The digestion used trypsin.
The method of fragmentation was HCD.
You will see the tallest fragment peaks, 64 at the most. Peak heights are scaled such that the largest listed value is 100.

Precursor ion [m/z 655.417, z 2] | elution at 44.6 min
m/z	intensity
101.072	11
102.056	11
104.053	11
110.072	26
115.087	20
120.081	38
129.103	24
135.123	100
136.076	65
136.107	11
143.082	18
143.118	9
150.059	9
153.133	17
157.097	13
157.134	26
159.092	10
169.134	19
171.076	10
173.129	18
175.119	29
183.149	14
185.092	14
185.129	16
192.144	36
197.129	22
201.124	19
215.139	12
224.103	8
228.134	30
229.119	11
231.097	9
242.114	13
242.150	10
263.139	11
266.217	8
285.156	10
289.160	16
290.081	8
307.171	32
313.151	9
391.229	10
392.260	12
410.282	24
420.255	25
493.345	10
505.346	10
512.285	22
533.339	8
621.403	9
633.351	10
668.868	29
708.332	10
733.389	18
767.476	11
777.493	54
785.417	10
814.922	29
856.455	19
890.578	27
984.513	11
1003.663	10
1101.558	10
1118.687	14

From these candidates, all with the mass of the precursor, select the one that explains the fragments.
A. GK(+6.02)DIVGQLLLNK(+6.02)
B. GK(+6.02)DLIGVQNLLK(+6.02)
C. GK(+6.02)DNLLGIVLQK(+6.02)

It is B, GK(+6.02)DLIGVQNLLK(+6.02). b and y ions matched: 8 for A, 12 for B and 6 for C.

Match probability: 0.99
Peak assignments:
ion	m/z
y1-H2O	135.12
y7	777.49
b2	192.14
b3	307.17
b2-NH3	175.12
y8	890.58
b4	420.26
y1	153.13
b3-H2O	289.16
y10	1118.69
a4	392.26
immonium Q	101.07
y1-NH3	136.11
int. GVQ	285.16
a5	505.35
y4	493.35
y9	1003.66
y5	621.40
y2	266.22
b5	533.34